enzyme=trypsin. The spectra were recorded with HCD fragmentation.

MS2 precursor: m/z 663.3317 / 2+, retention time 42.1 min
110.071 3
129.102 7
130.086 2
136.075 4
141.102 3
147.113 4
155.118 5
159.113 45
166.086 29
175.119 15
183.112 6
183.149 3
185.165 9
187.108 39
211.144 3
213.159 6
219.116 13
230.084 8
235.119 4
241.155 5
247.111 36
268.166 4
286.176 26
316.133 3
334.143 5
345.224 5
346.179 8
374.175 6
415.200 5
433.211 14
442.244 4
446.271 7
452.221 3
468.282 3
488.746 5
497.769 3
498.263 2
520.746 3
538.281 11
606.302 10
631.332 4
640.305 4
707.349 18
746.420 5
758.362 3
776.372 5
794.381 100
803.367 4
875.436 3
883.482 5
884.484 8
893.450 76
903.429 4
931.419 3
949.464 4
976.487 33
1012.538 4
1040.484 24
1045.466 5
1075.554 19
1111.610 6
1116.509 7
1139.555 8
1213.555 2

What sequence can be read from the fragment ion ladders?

With m/z 663.3317 and charge 2+, the precursor has a neutral mass of 1324.649 Da.

The y series is read from the C-terminus and starts from water plus a proton (19.018):
y1 175.119: +156.101 = R
y3 345.224: +170.105 = possibly A + V, or G + L/I (order not shown)
y4 446.271: +101.047 = T
y5 606.302: +160.031 = C(+57.02)
y6 707.349: +101.047 = T
y7 794.381: +87.032 = S
y8 893.450: +99.069 = V
y9 1040.484: +147.034 = M(+15.99)
y10 1139.555: +99.071 = V
MH+ minus the last y ion: 186.10 = possibly S + V (order not shown)

Start at 1.007 (a proton) and follow the b series from the N-terminus:
b2 187.108: +186.101 = possibly S + V (order not shown)
b3 286.176: +99.068 = V
b4 433.211: +147.035 = M(+15.99)

What the steps support is [186.101 Da]VM[Oxidation]VSTC[Carbamidomethyl]T[170.105 Da]R; they leave the rest open.

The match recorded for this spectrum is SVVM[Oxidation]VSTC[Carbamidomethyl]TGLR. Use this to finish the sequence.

- SV: calculated 186.100, observed 186.101
- GL: calculated 170.106, observed 170.105
The whole peptide comes to 1324.648 Da, against 1324.649 measured.

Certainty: secure, 99%
Annotated peaks:
| m/z | ion |
|---|---|
| 159.113 | a(2) |
| 175.119 | y(1) |
| 187.108 | b(2) |
| 219.116 | int(VM[Oxidation]-CO) |
| 247.111 | int(VM[Oxidation]) |
| 268.166 | b(3)-H2O |
| 286.176 | b(3) |
| 316.133 | int(M[Oxidation]VS-H2O) |
| 334.143 | int(M[Oxidation]VS) |
| 345.224 | y(3) |
| 346.179 | int(VVM[Oxidation]) |
| 415.200 | b(4)-H2O |
| 433.211 | b(4) |
| 446.271 | y(4) |
| 468.282 | b(5)-CH4SO |
| 488.746 | y(9)-CH4SO^2+ |
| 520.746 | y(9)^2+ |
| 606.302 | y(5) |
| 631.332 | precursor-CH4SO^2+ |
| 707.349 | y(6) |
| 776.372 | y(7)-H2O |
| 794.381 | y(7) |
| 875.436 | y(8)-H2O |
| 893.450 | y(8) |
| 976.487 | y(9)-CH4SO |
| 1040.484 | y(9) |
| 1075.554 | y(10)-CH4SO |
| 1139.555 | y(10) |